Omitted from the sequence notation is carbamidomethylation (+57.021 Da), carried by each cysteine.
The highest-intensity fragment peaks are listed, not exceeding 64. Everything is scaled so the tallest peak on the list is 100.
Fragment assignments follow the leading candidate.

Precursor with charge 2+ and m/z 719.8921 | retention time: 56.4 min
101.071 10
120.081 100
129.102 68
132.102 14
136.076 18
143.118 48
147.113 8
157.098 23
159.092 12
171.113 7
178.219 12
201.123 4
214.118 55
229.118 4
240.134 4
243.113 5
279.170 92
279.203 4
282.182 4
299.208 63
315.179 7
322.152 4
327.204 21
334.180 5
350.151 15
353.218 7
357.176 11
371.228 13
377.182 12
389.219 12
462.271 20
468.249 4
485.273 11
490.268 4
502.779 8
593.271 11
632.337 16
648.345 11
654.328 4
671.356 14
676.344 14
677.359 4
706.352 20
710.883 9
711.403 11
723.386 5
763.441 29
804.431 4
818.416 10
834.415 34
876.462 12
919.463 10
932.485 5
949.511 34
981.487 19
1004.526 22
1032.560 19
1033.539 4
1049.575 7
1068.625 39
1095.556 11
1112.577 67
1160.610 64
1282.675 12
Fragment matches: 101.071 (Imm-Q), 120.081 (Imm-F), 129.102 (a2), 132.102 (y1), 136.076 (Imm-Y), 143.118 (internal GI-CO), 157.098 (b2), 159.092 (Imm-W), 171.113 (internal GI), 201.123 (internal DL-CO), 214.118 (b3), 229.118 (internal DL), 279.170 (y2), 299.208 (a4), 315.179 (internal WK), 322.152 (internal YW-CO), 327.204 (b4), 334.180 (internal GIY), 350.151 (internal YW), 357.176 (internal DLQ), 389.219 (y3-H2O), 462.271 (a5), 485.273 (internal KDLQ), 490.268 (b5), 593.271 (internal YWKD), 648.345 (a6), 654.328 (b11²⁺), 676.344 (b6), 677.359 (b6 13C), 710.883 (p-H2O²⁺), 763.441 (y6), 804.431 (b7), 919.463 (b8), 932.485 (y7-NH3), 949.511 (y7), 1032.560 (b9), 1095.556 (y8-NH3), 1112.577 (y8), 1160.610 (b10), 1282.675 (y10)
Peptide: GVGIYWKDLQFL
Confidence in the match: very high
Mass error: +2.8 ppm | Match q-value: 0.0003 | Peptide ends: one end was not made by the enzyme | Stretches of unproven order: G1-V2

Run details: The sample: run type: standard; material: synthetic tryptic peptide pool. For these measurements the instrument was Orbitrap Fusion ETD and fragmentation was done by HCD. The sample consists of synthetic peptides.